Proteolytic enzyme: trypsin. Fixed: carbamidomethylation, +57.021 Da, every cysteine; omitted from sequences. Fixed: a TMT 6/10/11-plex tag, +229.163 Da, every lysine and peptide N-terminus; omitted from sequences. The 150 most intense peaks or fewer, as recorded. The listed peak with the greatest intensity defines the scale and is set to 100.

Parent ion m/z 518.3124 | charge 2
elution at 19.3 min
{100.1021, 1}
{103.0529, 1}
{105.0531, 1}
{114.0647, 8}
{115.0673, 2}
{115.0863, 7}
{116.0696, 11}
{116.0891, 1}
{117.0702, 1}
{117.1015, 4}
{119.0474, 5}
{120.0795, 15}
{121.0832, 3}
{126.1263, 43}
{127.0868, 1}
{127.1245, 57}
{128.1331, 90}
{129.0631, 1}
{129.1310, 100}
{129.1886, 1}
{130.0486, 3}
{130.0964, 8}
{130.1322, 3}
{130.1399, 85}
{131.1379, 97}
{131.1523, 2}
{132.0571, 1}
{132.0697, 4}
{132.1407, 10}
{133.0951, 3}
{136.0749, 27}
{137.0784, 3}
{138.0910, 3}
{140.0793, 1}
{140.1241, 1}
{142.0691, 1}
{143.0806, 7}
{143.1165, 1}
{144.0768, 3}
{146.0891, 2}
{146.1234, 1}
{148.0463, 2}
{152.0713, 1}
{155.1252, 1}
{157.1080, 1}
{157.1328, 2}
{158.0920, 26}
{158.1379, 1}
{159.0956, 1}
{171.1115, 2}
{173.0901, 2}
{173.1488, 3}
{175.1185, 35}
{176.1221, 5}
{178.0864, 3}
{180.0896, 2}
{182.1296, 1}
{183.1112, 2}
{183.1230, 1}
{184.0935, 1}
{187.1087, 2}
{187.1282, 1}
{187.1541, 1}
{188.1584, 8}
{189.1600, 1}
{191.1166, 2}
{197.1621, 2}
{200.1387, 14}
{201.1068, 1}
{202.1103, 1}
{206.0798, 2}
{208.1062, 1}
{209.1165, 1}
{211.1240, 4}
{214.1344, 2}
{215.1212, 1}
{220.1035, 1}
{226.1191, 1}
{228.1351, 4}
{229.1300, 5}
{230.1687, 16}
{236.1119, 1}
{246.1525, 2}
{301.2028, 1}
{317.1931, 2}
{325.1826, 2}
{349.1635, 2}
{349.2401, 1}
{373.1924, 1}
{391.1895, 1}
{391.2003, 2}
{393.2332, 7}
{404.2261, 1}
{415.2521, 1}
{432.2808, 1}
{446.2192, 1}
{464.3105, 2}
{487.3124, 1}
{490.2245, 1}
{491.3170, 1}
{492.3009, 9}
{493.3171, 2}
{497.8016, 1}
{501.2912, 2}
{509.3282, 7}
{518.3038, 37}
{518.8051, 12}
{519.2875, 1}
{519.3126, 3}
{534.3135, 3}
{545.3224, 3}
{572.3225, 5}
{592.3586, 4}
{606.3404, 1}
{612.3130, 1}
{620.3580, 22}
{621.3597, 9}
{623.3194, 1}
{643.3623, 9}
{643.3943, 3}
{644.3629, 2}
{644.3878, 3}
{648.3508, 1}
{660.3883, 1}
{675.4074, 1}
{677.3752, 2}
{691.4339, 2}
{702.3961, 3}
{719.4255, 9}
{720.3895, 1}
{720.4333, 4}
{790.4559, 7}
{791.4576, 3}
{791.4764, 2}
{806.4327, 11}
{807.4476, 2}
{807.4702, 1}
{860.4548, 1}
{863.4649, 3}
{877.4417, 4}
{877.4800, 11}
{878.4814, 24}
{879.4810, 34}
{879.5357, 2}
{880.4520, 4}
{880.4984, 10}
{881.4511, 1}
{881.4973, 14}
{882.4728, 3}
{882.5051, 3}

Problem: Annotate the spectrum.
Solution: 126.1263 is tag reporter, 127.1245 is tag reporter, 128.1331 is tag reporter, 129.1310 is tag reporter, 130.1322 is tag reporter, 130.1399 is tag reporter, 131.1379 is tag reporter, 136.0749 is imm. Y, 137.0784 is imm. Y isotope, 157.1080 is y1-18, 158.0920 is y1-17, 159.0956 is y1-17 isotope, 175.1185 is y1, 176.1221 is y1 isotope, 229.1300 is y2-17, 230.1687 is cleaved tag, 246.1525 is y2, 317.1931 is y3, 393.2332 is b1, 464.3105 is a2, 492.3009 is b2, 592.3586 is a3, 620.3580 is b3, 621.3597 is b3 isotope, 643.3943 is y6, 691.4339 is a4, 702.3961 is b4-17, 719.4255 is b4, 720.4333 is b4 isotope, 790.4559 is b5, 791.4576 is b5 isotope

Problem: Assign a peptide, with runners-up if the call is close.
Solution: {"YVQVAAR": "fairly high"}

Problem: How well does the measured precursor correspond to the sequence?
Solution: m/z (calc) = 518.3111; error = +2.6 ppm.

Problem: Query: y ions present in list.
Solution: y1, y2, y3 and y6.